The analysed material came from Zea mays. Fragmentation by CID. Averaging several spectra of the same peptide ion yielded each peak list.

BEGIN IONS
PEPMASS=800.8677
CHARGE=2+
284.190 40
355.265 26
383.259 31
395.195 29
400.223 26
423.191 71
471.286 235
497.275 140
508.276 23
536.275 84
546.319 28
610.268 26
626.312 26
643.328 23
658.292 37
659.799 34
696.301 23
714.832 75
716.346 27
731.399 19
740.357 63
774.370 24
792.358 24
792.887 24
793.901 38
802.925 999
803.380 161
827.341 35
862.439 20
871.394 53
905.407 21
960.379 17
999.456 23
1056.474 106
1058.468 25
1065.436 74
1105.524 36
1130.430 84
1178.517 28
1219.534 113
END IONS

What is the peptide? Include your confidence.
GDLHIC(cam)MMGDPGVAK - firm

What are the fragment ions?
a4+ (395.195) | b4+ (423.191) | y5+ (471.286) | a5+ (508.276) | b5+ (536.275) | y7+ (643.328) | y12++ (658.292) | b6+ (696.301) | y13++ (714.832) | y8+ (774.370) | b7+ (827.341) | y9+ (905.407) | y10+ (1065.436) | b10+ (1130.430) | y11+ (1178.517)

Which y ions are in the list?
y5, y7, y8, y9, y10, y11, y12 and y13.

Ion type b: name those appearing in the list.
b4, b5, b6, b7 and b10.

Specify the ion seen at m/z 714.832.
For m/z 714.832, the assignment is y13++: the last 13 residues (LHICMMGDPGVAK), charge 2+.